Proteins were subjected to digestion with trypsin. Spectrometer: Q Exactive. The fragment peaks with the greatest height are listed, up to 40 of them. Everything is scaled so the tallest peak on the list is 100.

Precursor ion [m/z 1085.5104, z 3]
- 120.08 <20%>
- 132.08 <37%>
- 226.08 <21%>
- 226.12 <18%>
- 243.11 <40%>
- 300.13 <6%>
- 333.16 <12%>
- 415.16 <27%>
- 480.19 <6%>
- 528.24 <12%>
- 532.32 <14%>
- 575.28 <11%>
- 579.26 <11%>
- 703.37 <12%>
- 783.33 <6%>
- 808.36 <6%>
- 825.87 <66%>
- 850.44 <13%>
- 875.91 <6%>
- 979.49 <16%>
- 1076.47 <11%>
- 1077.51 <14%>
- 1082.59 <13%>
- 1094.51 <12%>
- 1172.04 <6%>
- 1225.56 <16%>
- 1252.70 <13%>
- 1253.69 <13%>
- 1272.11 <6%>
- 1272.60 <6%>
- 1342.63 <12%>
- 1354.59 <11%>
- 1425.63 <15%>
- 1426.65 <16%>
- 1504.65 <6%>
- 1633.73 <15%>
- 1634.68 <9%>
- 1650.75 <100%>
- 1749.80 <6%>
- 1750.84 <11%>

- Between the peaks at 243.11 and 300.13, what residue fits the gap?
  A residue mass of 57.02, that of glycine (G), matches the observed gap of 57.02.

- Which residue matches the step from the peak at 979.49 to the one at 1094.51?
  Spacing 115.02 -> aspartate (D), residue mass 115.03.

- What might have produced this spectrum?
  NQGDINASLLM(+15.99)GFQVPQAEMDEFKNQADK 0.99

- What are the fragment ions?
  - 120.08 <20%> immonium F
- 132.08 <37%> unassigned
- 226.08 <21%> b2-NH3
- 226.12 <18%> internal-PQ
- 243.11 <40%> b2
- 300.13 <6%> b3
- 333.16 <12%> internal-GFQ
- 415.16 <27%> b4
- 480.19 <6%> internal-M(+15.99)GFQ
- 528.24 <12%> b5
- 532.32 <14%> unassigned
- 575.28 <11%> y5
- 579.26 <11%> unassigned
- 703.37 <12%> y6
- 783.33 <6%> b8-NH3
- 808.36 <6%> unassigned
- 825.87 <66%> y14 2+
- 850.44 <13%> y7
- 875.91 <6%> unassigned
- 979.49 <16%> y8
- 1076.47 <11%> unassigned
- 1077.51 <14%> unassigned
- 1082.59 <13%> unassigned
- 1094.51 <12%> y9
- 1172.04 <6%> unassigned
- 1225.56 <16%> y10
- 1252.70 <13%> unassigned
- 1253.69 <13%> unassigned
- 1272.11 <6%> unassigned
- 1272.60 <6%> unassigned
- 1342.63 <12%> unassigned
- 1354.59 <11%> y11
- 1425.63 <15%> y12
- 1426.65 <16%> unassigned
- 1504.65 <6%> unassigned
- 1633.73 <15%> y14-NH3
- 1634.68 <9%> unassigned
- 1650.75 <100%> y14
- 1749.80 <6%> y15
- 1750.84 <11%> unassigned

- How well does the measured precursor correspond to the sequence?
  m/z (calc) = 1085.5079; error = +2.3 ppm.

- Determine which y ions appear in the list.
  y5, y6, y7, y8, y9, y10, y11, y12, y14 and y15.

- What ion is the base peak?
  m/z 1650.75, ion y14, the last 14 residues (PQAEMDEFKNQADK), charge 1+.